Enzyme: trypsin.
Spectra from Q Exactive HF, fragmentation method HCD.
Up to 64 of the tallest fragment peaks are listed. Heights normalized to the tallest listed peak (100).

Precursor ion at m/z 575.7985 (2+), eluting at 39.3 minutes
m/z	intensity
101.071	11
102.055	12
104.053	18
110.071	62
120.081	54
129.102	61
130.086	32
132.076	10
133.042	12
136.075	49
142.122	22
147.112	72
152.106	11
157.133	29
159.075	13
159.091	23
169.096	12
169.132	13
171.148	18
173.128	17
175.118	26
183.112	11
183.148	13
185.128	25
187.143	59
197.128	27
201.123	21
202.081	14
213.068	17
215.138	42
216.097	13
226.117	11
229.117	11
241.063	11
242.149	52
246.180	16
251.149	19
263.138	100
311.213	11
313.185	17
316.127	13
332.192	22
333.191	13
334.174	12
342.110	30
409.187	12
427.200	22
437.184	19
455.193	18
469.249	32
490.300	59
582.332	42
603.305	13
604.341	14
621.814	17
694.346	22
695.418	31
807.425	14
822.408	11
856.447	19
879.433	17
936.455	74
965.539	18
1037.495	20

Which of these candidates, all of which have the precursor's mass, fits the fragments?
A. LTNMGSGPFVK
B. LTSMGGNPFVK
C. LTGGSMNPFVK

C

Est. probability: 0.99
What each peak is:
imm. M: 104.05
imm. F: 120.08
y1-H2O: 129.10
y1-NH3: 130.09
y1: 147.11
a2: 187.14
b2-H2O: 197.13
int(GGS): 202.08
b2: 215.14
int(TGG): 216.10
y2: 246.18
y4: 490.30
y5: 604.34
y7: 822.41
y8: 879.43
y9: 936.46
y10: 1037.50